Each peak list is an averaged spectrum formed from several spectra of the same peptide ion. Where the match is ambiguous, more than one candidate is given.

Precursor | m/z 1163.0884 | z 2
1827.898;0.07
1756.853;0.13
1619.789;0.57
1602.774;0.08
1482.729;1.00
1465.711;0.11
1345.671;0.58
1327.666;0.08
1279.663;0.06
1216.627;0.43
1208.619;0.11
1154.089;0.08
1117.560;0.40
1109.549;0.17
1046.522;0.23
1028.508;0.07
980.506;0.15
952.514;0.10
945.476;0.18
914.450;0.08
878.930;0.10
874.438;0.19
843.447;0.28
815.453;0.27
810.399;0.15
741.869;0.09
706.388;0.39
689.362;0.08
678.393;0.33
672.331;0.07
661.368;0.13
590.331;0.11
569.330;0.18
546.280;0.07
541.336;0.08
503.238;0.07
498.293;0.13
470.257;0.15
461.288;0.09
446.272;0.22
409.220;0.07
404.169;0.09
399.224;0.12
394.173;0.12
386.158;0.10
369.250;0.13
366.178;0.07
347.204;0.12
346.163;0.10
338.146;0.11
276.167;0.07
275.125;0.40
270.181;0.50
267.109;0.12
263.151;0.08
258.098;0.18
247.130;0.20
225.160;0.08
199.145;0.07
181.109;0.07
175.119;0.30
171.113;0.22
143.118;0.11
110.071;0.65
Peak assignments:
m/z 1482.729: y14
m/z 110.071: Imm-H
m/z 1345.671: y13
m/z 1619.789: y15
m/z 270.181: b3
m/z 1216.627: y12
m/z 1117.560: y11
m/z 275.125: internal HH
m/z 706.388: b7
m/z 678.393: a7
m/z 175.119: y1
m/z 843.447: b8
m/z 815.453: a8
m/z 1046.522: y10
m/z 171.113: b2
m/z 446.272: y4
m/z 247.130: internal HH-CO
m/z 874.438: y8
m/z 569.330: b6
m/z 945.476: y9
m/z 1109.549: b10
m/z 810.399: y15++
m/z 980.506: b9
m/z 498.293: b5
m/z 369.250: b4
m/z 1756.853: y16
m/z 399.224: internal VVEA
m/z 267.109: internal HE
m/z 347.204: y3
m/z 338.146: internal EAH
m/z 1465.711: y14-NH3
m/z 1208.619: b11
m/z 143.118: a2
m/z 346.163: internal AHH
m/z 386.158: internal HHE-H2O
m/z 952.514: a9
m/z 878.930: y16++
m/z 404.169: internal HHE
m/z 741.869: y14++
m/z 1327.666: y13-H2O
m/z 541.336: a6
m/z 1602.774: y15-NH3
m/z 914.450: y17++
m/z 1154.089: parent-H2O++
m/z 689.362: y6
m/z 366.178: internal HEV
m/z 1827.898: y17
m/z 1028.508: y19++
m/z 503.238: internal HHEV
m/z 672.331: y6-NH3
m/z 199.145: internal VV
m/z 276.167: y2
m/z 1279.663: b12
Suggested sequence: GLVVEAHHHEVATAGQNEVATR, probability 99%
PTMs: none
Chemical formula: C98H157N33O33
Matched intensity: 90%
Bonds covered: 18 of 21
Taxon: Escherichia coli
Order not fixed by the main ion series: G1-L2, G15-Q16, N17-E18

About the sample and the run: The sample comes from Escherichia coli. Fragment ions were generated by HCD.